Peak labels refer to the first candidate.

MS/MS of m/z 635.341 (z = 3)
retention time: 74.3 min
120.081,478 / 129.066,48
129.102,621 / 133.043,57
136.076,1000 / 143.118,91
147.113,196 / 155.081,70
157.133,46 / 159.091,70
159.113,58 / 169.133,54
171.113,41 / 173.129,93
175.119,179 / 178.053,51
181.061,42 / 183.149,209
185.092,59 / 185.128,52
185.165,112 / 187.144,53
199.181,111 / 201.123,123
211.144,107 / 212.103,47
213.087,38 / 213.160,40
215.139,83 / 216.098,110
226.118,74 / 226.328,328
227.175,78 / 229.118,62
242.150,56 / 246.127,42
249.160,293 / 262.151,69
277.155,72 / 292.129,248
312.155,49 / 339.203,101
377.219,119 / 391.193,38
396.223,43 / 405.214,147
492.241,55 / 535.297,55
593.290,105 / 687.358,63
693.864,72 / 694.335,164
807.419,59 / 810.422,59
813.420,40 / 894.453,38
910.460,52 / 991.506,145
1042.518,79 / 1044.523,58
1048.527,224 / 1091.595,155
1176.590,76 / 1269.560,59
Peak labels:
- y1 +R, 175.119
- y2 +S, 262.151
- y3 +E, 391.193
- y4 +T, 492.241
- y5 +T, 593.290
- y6 +T, 694.335
- y7 +L, 807.419
- y8 +S, 894.453
- y9 +P, 991.506
- y10 +G, 1048.527
- y11 +Q, 1176.590
- y13^2 +PL, 693.864
- b2 +AG, 129.066
- b3 +Y, 292.129
- b4 +I, 405.214
- a4, 377.219
- int(PLQ), 339.203
- int(PLQG), 396.223
- imm(Y), 136.076
Likeliest peptide: AGYIIPLQGPSLTTTESR - confident
PTMs: none; Calculated monoisotopic mass: 1903.0051 Da; Intensity explained: 38%; Bonds covered: 15 of 17; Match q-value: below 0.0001; Source protein: Lysosomal alpha-glucosidase (Gaa, Q6P7A9); Protein positions: 821-838; Taxon: Rattus norvegicus; Observed mass: 1903.001 Da

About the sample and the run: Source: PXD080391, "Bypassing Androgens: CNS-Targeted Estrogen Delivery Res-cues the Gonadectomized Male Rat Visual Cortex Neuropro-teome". The sample under study is from Rattus norvegicus. Sample conditions: strain: Brown Norway; material: visual cortex; treatment: orchiectomy. Protease for the digest: trypsin. Mass spectrometer: Orbitrap Exploris 480.